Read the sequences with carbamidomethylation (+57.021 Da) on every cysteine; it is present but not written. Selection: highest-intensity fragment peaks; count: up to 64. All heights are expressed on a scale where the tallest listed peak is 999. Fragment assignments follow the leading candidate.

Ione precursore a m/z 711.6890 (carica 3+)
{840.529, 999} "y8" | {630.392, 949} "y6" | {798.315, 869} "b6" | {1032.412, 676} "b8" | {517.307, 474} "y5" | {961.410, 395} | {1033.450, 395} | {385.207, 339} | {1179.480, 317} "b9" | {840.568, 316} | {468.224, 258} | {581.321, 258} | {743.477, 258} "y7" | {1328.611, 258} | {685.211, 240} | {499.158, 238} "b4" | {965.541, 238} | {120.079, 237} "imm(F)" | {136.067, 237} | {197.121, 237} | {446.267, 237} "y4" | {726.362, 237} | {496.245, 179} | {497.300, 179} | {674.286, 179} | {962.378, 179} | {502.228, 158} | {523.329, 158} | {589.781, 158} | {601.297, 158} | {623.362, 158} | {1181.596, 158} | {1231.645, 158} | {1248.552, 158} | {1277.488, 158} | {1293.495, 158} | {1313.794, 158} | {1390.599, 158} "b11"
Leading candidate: DMHDWLYAFNPLLAGTIR
Confidence: 0.99
Calculated monoisotopic mass: 2132.0513 Da | Source protein: Kinesin-like protein KIF1A (KIF1A, Q12756) | Protein positions: 1660-1677 | Protein's organism: Homo sapiens | Precursor neutral mass: 2132.045 Da | Stretches of unproven order: D1-D4, W5-L6, Y7-A8, G15-R18

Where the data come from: The material is from Homo sapiens. Experimental condition: strain: 201B7 induced pluripotent stem cell line (passage 32); material: cell lysate tryptic digest. The digestion used trypsin. The measurements were made on TripleTOF 5600.